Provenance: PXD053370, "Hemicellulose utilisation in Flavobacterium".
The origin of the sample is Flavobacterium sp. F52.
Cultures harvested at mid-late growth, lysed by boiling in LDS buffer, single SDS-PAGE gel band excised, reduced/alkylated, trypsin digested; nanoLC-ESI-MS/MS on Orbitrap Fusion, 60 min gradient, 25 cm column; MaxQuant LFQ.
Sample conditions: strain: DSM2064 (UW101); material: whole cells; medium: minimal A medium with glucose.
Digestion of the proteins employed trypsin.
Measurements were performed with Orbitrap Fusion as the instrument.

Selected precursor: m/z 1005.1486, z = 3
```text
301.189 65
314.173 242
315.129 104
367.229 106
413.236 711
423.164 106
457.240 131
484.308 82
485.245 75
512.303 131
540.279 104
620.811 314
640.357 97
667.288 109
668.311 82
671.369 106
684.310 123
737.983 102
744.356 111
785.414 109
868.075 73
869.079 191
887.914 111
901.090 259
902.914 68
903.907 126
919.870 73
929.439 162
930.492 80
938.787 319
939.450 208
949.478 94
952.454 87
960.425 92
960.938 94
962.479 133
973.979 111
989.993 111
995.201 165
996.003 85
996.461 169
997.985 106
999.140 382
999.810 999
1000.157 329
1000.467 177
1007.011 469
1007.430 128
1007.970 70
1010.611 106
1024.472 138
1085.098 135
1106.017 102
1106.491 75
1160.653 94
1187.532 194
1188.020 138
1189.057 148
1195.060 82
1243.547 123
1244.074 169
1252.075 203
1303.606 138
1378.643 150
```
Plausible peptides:
* EAIVVQYYKDNFGMDFYALRDEAQK: high
Calculated mass: 3012.4328 Da | Precursor error: -2.9 ppm | Share of listed intensity explained: 25% | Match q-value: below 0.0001 | Neutral mass: 3012.424 Da
Labelled peaks: 413.236 = b4, 457.240 = y4-H2O, 484.308 = a5, 512.303 = b5, 620.811 = y10++, 640.357 = b6, 785.414 = b7-H2O, 902.914 = y15++, 930.492 = y8, 960.425 = y16++, 960.938 = b16++, 999.140 = precursor-H2O+++, 1024.472 = y17++, 1187.532 = y19++